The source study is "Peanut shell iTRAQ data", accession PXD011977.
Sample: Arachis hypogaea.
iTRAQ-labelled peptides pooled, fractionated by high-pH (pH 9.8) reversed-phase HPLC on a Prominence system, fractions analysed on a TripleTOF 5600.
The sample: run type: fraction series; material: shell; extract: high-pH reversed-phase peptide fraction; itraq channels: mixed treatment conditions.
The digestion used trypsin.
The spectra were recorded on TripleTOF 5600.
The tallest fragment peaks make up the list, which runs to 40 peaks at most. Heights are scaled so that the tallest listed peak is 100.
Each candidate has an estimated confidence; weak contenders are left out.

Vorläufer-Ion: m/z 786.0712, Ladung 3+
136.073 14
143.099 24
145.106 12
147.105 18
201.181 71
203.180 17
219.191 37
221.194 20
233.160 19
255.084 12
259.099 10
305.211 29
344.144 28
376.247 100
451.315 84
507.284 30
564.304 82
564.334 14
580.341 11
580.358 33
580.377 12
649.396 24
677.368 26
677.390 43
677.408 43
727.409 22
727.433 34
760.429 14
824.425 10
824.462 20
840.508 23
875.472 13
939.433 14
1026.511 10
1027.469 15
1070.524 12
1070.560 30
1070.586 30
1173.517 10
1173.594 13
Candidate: [iTRAQ8plex]-AMGIM[Oxidation]N[Deamidated]SFIN[Deamidated]DIFEK[iTRAQ8plex]
Assignment confidence: 0.60
Could also be: [iTRAQ8plex]-AMGIM[Oxidation]NSFIN[Deamidated]DIFEK[iTRAQ8plex] isolated at M+1, probability 0.30
Deamidation and a 13C precursor both add about 1 Da.
Identified fragments under the best match: 305.211 whole tag, 344.144 internal IN[Deamidated]D, 376.247 b1, 451.315 y1, 507.284 b2, 564.304 b3, 580.358 y2, 649.396 a4, 677.390 b4, 760.429 b5-CH4SO, 824.425 b5, 840.508 y4, 1070.560 y6